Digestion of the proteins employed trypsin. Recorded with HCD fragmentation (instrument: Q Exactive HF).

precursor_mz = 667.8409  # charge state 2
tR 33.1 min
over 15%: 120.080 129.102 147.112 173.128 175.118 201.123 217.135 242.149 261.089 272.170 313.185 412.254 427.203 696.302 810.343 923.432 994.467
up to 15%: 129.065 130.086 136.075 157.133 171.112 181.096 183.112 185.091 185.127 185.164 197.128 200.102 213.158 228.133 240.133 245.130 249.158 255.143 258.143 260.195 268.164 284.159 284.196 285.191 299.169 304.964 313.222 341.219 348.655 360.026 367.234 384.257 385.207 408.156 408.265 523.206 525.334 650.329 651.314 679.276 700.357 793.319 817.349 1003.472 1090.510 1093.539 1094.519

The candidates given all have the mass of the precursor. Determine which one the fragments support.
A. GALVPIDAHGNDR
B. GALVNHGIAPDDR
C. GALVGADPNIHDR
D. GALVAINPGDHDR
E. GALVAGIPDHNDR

Option D. Looking at matched b and y ions, we get 6 for A, 6 for B, 7 for C, 13 for D and 8 for E.

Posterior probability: 99%
Interpreted peaks:
- y1 +R, 175.118
- y3 +HD, 427.203
- y6 +PGD, 696.302
- y6^2, 348.655
- y7 +N, 810.343
- y8 +I, 923.432
- y9 +A, 994.467
- y10 +V, 1093.539
- b2 +GA, 129.065
- b3 +L, 242.149
- b4 +V, 341.219
- b5 +A, 412.254
- b6 +I, 525.334
- y6-17, 679.276
- y7-17, 793.319
- a4, 313.222
- a5, 384.257
- internal-AL-28, 157.133
- internal-VA, 171.112
- internal-AL, 185.127
- internal-LV-28, 185.164
- internal-LV, 213.158
- internal-IN, 228.133
- internal-ALV, 284.196
- internal-AIN, 299.169